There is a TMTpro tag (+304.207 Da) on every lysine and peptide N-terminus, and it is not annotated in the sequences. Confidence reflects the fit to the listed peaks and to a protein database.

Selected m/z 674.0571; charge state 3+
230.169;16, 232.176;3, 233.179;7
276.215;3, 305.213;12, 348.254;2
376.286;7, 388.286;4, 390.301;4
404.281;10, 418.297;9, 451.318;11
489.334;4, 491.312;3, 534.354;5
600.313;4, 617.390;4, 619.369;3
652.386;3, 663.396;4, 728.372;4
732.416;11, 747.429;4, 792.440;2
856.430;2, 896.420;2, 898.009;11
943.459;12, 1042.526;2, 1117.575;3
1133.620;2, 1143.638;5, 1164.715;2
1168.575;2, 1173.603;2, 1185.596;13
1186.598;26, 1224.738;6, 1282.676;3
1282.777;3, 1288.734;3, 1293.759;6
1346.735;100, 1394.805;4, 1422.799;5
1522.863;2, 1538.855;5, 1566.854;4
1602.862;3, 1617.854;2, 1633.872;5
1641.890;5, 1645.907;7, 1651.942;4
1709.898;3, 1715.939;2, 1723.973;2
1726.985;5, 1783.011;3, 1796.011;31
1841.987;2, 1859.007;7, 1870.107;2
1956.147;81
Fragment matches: whole tag (305.21), a1+ (390.30), b1+ (418.30), y1+ (451.32), b2+ (489.33), y2-CH4SO+ (534.35), b3+ (617.39), y3-CH4SO+ (663.40), b4+ (732.42), y4-CH4SO+ (792.44), y4+ (856.43), b5+ (1164.72), y5-CH4SO+ (1224.74), y5+ (1288.73), b6+ (1293.76), a7+ (1394.81), b7+ (1422.80), y8-CH4SO+ (1538.86), y8+ (1602.86)
Plausible peptides:
- LAQDKEEM[Oxidation]K [0.90]
Mass error: +0.1 ppm | Cleavages seen: 8 of 8 | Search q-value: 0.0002 | Source protein: Golgin subfamily A member 2 (Golga2, Q921M4) | Position in protein: 868-876 | Protein's organism: Mus musculus | Order taken from the database: none

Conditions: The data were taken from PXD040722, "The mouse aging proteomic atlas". Taxonomy: Mus musculus. Recorded for this sample: strain: C57BL/6J; genotype: wild type; mixed in run: ages 6, 15, 24 and 30 months. Protease: trypsin. Instrument of acquisition: Orbitrap Fusion Lumos.